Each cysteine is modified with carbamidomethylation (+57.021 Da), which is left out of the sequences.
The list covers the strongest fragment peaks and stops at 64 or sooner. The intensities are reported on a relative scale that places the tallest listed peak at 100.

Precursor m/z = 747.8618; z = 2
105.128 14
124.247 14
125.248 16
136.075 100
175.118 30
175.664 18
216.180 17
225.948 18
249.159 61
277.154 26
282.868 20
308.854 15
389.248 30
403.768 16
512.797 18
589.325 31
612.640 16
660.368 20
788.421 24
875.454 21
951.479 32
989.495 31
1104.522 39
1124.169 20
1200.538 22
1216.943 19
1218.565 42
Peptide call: YLNDNQSAAETIR 98%
Modified residues: none; Calculated mass: 1493.7110 Da; Mass error: -1.3 ppm; Explained intensity: 59%; Bonds covered: 8 of 12; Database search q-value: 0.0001; Source protein: Poly [ADP-ribose] polymerase (parp14rs1, A0A671VZ19); Order taken from the database: Y1-L2, Q6-S7, A9-E10, T11-I12
Labelled peaks: 136.075 imm Y; 249.159 a2; 1218.565 y11; 1104.522 y10; 989.495 y9; 589.325 y5; 175.118 y1; 389.248 y3; 277.154 b2; 875.454 y8; 660.368 y6

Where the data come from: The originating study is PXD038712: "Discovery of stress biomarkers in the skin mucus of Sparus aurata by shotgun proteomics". Source organism: Sparus aurata. The sample: material: skin mucus; treatment: hypoxia. Proteolytic enzyme: trypsin. Instrument of acquisition: Q Exactive.